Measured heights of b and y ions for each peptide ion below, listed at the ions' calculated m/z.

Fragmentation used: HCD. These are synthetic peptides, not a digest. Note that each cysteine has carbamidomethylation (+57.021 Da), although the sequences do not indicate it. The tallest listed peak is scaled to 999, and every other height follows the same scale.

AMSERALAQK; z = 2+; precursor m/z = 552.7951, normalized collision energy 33
147.113 | 944 "y1"
275.171 | 187 "y2"
517.277 | 187 "y9(2+)"
759.382 | 449 "b7"
830.419 | 999 "b8"
902.505 | 559 "y8"
958.477 | 830 "b9"

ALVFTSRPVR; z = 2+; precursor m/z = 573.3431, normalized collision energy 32
175.119 | 912 "y1"
185.128 | 999 "b2"
284.197 | 428 "b3"
307.690 | 49 "y5(2+)"
358.214 | 48 "y6(2+)"
371.240 | 377 "y3"
431.265 | 47 "b4"
431.748 | 204 "y7(2+)"
481.283 | 427 "y8(2+)"
527.341 | 35 "y4"
532.313 | 32 "b5"
537.825 | 184 "y9(2+)"
614.373 | 78 "y5"
715.421 | 151 "y6"
775.446 | 184 "b7"
862.489 | 273 "y7"
872.499 | 28 "b8"
961.558 | 112 "y8"
971.567 | 324 "b9"

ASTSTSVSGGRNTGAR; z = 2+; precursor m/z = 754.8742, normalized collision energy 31
175.119 | 999 "y1"
303.178 | 215 "y3"
404.225 | 304 "y4"
438.226 | 162 "y9(2+)"
487.760 | 191 "y10(2+)"
518.268 | 301 "y5"
531.276 | 187 "y11(2+)"
581.800 | 361 "y12(2+)"
625.316 | 183 "y13(2+)"
675.840 | 482 "y14(2+)"
719.356 | 190 "y15(2+)"
875.444 | 257 "y9"
1061.545 | 230 "y11"
1105.523 | 226 "b12"
1334.630 | 648 "b15"

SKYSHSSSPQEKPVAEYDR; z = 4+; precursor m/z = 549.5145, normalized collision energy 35
175.119 | 294 "y1"
216.134 | 190 "b2"
290.146 | 45 "y2"
302.148 | 126 "b5(2+)"
345.664 | 90 "b6(2+)"
389.180 | 82 "b7(2+)"
425.209 | 375 "y7(2+)"
432.696 | 65 "b8(2+)"
444.558 | 297 "y11(3+)"
453.209 | 218 "y3"
466.230 | 42 "b4"
481.900 | 62 "b13(3+)"
489.256 | 79 "y8(2+)"
514.923 | 59 "b14(3+)"
545.252 | 342 "b10(2+)"
577.276 | 94 "y15(3+)"
582.252 | 261 "y4"
603.289 | 134 "b5"
606.287 | 335 "y16(3+)"
617.807 | 74 "y10(2+)"
653.289 | 574 "y5"
660.641 | 260 "y17(3+)"
666.333 | 442 "y11(2+)"
674.313 | 70 "b18(3+)"
690.321 | 73 "b6"
709.849 | 111 "y12(2+)"
752.357 | 268 "y6"
753.365 | 196 "y13(2+)"
796.881 | 199 "y14(2+)"
849.410 | 999 "y7"
864.385 | 180 "b8"
977.505 | 59 "y8"

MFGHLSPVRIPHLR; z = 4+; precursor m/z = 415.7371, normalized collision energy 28
175.119 | 65 "y1"
237.102 | 6 "b4(2+)"
261.661 | 12 "y4(2+)"
279.116 | 14 "b2"
288.203 | 34 "y2"
293.644 | 4 "b5(2+)"
318.203 | 2 "y5(2+)"
329.879 | 91 "y8(3+)"
337.160 | 6 "b6(2+)"
358.889 | 20 "y9(3+)"
396.254 | 13 "y6(2+)"
396.584 | 2 "y10(3+)"
425.262 | 14 "y3"
442.270 | 621 "y11(3+)"
445.788 | 32 "y7(2+)"
461.277 | 445 "y12(3+)"
473.197 | 38 "b4"
494.314 | 677 "y8(2+)"
510.300 | 999 "y13(3+)"
513.271 | 5 "b9(2+)"
522.315 | 55 "y4"
537.830 | 687 "y9(2+)"
569.813 | 3 "b10(2+)"
594.372 | 712 "y10(2+)"
618.340 | 4 "b11(2+)"
635.399 | 25 "y5"
662.902 | 66 "y11(2+)"
673.313 | 3 "b6"
691.412 | 74 "y12(2+)"